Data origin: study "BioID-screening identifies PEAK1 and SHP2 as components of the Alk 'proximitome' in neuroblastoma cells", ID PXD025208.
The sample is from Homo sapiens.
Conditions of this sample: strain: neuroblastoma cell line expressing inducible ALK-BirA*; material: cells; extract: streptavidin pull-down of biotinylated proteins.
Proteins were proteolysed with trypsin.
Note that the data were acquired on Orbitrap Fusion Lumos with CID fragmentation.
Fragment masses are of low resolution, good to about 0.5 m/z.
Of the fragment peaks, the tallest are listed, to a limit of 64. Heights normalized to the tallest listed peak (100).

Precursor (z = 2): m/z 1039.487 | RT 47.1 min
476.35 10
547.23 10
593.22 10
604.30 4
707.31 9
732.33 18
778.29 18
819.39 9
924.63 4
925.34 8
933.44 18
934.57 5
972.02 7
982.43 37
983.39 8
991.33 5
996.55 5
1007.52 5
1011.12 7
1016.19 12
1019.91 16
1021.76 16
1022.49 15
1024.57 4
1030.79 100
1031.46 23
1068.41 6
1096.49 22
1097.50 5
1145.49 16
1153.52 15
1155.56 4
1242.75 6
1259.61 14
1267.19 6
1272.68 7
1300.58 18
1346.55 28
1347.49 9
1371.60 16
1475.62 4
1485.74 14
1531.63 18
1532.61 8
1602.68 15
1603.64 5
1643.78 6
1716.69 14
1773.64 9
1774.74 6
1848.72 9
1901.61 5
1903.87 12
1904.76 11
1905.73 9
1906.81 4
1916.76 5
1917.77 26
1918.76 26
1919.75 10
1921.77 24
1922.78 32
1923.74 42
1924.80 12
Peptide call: (tmtpro)-GNAGQSNYGFANSAMER
P(correct): 99%
PTMs: a TMTpro tag on the N-terminus; Theoretical neutral mass: 2076.9608 Da; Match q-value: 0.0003; Taxon: Homo sapiens
Annotation:
476.35 10 b2
547.23 10 b3
593.22 10 y5
604.30 4 b4
707.31 9 y6
732.33 18 b5
778.29 18 y7
819.39 9 b6
924.63 4 ?
925.34 8 y8
933.44 18 b7
934.57 5 b7+i
972.02 7 ?
982.43 37 y9
983.39 8 y9+i
991.33 5 ?
996.55 5 ?
1007.52 5 ?
1011.12 7 ?
1016.19 12 ?
1019.91 16 ?
1021.76 16 ?
1022.49 15 ?
1024.57 4 ?
1030.79 100 precursor-18(2+)
1031.46 23 precursor-17(2+)
1068.41 6 a8
1096.49 22 b8
1097.50 5 b8+i
1145.49 16 y10
1153.52 15 b9
1155.56 4 ?
1242.75 6 ?
1259.61 14 y11
1267.19 6 ?
1272.68 7 a10
1300.58 18 b10
1346.55 28 y12
1347.49 9 y12+i
1371.60 16 b11
1475.62 4 ?
1485.74 14 b12
1531.63 18 y14
1532.61 8 y14+i
1602.68 15 y15
1603.64 5 y15+i
1643.78 6 b14
1716.69 14 y16
1773.64 9 ?
1774.74 6 b15
1848.72 9 ?
1901.61 5 ?
1903.87 12 b16
1904.76 11 b16+i
1905.73 9 ?
1906.81 4 ?
1916.76 5 ?
1917.77 26 ?
1918.76 26 ?
1919.75 10 ?
1921.77 24 ?
1922.78 32 ?
1923.74 42 ?
1924.80 12 ?